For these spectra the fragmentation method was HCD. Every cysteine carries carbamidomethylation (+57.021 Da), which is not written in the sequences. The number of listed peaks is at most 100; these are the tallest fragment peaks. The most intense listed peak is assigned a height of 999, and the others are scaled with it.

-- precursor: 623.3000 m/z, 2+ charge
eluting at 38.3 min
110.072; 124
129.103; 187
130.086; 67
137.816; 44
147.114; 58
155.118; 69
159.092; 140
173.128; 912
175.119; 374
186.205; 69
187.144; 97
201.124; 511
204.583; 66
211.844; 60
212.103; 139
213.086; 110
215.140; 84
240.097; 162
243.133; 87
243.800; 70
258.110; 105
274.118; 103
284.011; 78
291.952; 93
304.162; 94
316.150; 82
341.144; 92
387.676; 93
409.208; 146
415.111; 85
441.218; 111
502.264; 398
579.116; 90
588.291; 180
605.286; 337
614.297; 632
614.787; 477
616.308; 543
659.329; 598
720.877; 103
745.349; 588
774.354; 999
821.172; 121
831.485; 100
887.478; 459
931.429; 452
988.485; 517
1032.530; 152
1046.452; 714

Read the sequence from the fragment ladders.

Converting the precursor at m/z 623.3000 (2+) to neutral mass gives 1244.585 Da.

Take water plus a proton (19.018) as the start and read the y series from the C-terminus:
y1 175.119: +156.101 = R
y2 304.162: +129.043 = maybe E
y3 441.218: +137.056 = H
y4 588.291: +147.073 = F
y5 659.329: +71.038 = A
y6 774.354: +115.025 = D
y8 988.485: +214.131 = a gap that may be L/I + T (this step gives no order)
From the last y ion to the whole peptide (MH+): 257.11 = a gap that may be A + W, or E + Q (this step gives no order)

Reading, N- to C-terminus: [gap 257.11][gap 214.131]DAFH[gap 129.043]R (unresolved stretches are given as masses).

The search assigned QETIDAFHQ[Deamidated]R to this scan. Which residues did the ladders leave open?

257.11 Da is QE, whose residues add up to 257.101.
214.131 Da is TI, whose residues add up to 214.132.
129.043 Da is Q[Deamidated], whose residues add up to 129.043.
Total: 1244.579 Da calculated, 1244.585 Da from the precursor.

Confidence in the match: 99%
Peaks accounted for: y1 175.12, y2 304.16, y3 441.22, y4 588.29, y5 659.33, y6 774.35, y6++ 387.68, y8 988.49, b2 258.11, b2-H2O 240.10, b3-H2O 341.14, parent-H2O++ 614.30, parent-NH3++ 614.79, H immonium 110.07